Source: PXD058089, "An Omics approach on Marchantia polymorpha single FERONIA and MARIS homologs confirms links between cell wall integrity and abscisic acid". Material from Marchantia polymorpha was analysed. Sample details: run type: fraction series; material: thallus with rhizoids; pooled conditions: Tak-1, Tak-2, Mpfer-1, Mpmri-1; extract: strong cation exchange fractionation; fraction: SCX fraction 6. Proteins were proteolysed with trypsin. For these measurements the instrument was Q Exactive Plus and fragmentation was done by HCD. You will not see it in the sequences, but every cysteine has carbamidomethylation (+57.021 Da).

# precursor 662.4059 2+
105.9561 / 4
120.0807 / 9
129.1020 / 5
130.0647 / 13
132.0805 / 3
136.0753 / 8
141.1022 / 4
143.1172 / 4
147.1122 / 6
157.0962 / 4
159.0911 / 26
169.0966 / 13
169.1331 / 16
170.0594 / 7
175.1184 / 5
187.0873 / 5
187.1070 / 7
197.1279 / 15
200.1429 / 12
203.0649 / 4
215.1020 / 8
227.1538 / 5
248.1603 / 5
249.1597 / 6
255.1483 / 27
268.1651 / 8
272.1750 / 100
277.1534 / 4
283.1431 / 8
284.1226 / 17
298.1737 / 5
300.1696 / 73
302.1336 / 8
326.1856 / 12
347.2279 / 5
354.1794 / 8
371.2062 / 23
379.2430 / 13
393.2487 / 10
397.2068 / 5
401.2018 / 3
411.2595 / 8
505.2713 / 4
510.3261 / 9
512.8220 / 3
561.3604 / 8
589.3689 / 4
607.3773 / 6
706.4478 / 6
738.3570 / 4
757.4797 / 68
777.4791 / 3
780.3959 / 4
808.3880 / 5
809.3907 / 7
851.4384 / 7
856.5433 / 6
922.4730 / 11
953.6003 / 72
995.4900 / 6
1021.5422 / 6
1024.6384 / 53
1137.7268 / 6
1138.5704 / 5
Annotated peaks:
147.1122 → y1 +K
248.1603 → y2 +T
347.2279 → y3 +V
561.3604 → y5 +TI
757.4797 → y7 +PV
379.2430 → y7(2+)
856.5433 → y8 +V
953.6003 → y9 +P
1024.6384 → y10 +A
512.8220 → y10(2+)
1137.7268 → y11 +L
300.1696 → b2 +WL
371.2062 → b3 +A
129.1020 → y1-H2O
272.1750 → a2
141.1022 → int(AP-CO)
169.0966 → int(AP)
169.1331 → int(PV-CO)
197.1279 → int(PV)
268.1651 → int(APV)
298.1737 → int(PVT)
393.2487 → int(PVPV)
411.2595 → int(PVTI)
510.3261 → int(PVTIV)
607.3773 → int(PVPVTI)
159.0911 → W immonium
Plausible peptides:
#1 WLAPVPVTIVTK (0.99)
Molecular formula: C65H106N14O15 | Calculated mass: 1322.7962 Da | Mass error: +0.8 ppm | From protein: 3'-5' exonuclease domain-containing protein (AXG93_1860s1420, A0A176VG23) | Observed mass: 1322.797 Da | Order not fixed by the main ion series: P6-V7, T8-I9